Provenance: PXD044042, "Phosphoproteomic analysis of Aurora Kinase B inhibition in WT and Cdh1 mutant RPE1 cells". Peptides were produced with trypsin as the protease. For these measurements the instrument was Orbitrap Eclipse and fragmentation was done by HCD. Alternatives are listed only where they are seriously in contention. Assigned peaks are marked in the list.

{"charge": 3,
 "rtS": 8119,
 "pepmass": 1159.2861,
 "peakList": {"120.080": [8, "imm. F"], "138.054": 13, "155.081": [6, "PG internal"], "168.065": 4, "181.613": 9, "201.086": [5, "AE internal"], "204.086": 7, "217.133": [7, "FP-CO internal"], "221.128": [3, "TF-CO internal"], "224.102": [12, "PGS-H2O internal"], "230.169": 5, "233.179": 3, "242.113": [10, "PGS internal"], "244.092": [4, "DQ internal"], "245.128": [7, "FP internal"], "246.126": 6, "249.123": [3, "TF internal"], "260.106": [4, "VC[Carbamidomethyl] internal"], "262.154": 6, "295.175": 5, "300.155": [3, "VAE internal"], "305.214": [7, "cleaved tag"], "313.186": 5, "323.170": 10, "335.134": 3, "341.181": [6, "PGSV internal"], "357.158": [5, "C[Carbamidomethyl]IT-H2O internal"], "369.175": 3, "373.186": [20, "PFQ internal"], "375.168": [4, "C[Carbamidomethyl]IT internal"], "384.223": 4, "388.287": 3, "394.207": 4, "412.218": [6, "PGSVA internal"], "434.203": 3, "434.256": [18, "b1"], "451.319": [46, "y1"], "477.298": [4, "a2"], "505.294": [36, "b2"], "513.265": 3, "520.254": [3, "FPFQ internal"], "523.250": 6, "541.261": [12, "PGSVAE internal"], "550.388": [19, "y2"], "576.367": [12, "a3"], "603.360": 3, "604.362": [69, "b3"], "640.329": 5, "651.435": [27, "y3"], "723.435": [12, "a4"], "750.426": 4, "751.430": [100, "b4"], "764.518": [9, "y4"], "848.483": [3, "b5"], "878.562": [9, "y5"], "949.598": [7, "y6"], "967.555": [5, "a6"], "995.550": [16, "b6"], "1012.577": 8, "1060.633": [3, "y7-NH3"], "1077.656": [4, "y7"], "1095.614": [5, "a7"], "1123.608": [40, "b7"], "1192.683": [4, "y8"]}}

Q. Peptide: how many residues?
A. It has 26 residues.

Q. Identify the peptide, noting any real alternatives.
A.
- [TMTpro]-EAVFPFQPGSVAEVC[Carbamidomethyl]ITFDQANLTVK[TMTpro] [near certain]

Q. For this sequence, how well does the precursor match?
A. m/z calculated: 1159.2858. Resulting error: +0.3 ppm.

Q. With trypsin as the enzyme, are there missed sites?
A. None present.

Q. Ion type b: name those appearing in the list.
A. b1, b2, b3, b4, b5, b6 and b7.